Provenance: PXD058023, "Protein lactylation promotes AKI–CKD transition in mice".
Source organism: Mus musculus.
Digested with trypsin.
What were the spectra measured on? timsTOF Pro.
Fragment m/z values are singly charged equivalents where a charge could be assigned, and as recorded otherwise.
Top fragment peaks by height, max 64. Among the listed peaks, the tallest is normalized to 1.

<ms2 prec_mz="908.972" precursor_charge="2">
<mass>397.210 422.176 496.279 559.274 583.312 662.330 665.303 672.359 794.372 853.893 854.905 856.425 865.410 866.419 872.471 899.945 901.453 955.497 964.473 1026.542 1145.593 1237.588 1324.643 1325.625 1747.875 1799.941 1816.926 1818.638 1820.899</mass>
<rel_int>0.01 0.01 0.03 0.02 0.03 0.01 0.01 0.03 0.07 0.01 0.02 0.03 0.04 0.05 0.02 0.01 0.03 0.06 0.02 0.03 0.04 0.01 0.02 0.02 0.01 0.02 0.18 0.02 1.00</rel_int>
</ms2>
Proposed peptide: SEQK(+86.04)IWSPLVTEEGK, probability 0.40; or other, probability 0.60
Neutral mass: 1815.929 Da
Fragment ions:
662.330,y6
872.471,y8
1145.593,y10
559.274,b4
672.359,b5
1816.926,precursor